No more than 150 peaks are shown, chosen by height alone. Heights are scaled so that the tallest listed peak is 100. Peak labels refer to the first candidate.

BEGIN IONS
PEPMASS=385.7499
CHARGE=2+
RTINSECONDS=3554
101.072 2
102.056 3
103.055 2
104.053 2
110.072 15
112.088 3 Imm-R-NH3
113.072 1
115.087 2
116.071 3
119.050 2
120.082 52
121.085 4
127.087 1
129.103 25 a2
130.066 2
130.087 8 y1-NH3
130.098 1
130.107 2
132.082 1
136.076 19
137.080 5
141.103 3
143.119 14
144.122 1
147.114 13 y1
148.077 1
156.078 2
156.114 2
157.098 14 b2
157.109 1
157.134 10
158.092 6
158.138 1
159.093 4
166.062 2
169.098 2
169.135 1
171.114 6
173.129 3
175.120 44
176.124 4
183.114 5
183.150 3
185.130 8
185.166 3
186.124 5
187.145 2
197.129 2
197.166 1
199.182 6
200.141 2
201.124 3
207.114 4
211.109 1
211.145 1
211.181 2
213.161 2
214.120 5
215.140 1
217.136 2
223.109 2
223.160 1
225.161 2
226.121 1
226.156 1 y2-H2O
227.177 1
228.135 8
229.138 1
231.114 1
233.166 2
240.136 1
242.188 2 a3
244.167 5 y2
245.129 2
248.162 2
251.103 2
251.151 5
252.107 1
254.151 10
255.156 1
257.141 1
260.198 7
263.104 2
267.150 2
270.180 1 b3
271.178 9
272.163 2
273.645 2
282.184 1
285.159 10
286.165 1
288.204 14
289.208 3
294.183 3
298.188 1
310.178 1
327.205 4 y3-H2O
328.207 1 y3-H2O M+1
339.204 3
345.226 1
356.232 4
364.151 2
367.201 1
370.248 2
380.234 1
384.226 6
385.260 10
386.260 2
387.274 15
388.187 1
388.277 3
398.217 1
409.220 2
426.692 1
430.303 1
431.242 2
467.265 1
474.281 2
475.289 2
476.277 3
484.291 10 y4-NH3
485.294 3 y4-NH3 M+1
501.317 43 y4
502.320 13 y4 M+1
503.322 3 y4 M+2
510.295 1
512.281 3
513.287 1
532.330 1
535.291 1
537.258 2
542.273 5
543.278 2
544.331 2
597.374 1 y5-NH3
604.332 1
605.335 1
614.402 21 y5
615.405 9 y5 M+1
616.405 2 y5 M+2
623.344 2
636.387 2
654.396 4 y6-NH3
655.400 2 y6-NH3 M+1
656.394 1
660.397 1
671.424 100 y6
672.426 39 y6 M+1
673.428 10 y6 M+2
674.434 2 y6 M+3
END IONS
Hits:
  VGIRTPK (95%)
PTMs: none; Elemental formula: C34H63N11O9; Monoisotopic mass: 769.4810 Da; Precursor error: +5.5 ppm; Cleavages seen: 5 of 6; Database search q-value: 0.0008; Taxon: Candida albicans

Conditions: Sample origin: Candida albicans. Protein cleavage by trypsin. The peptide ions were fragmented by HCD; the mass spectrometer was LTQ Orbitrap Elite.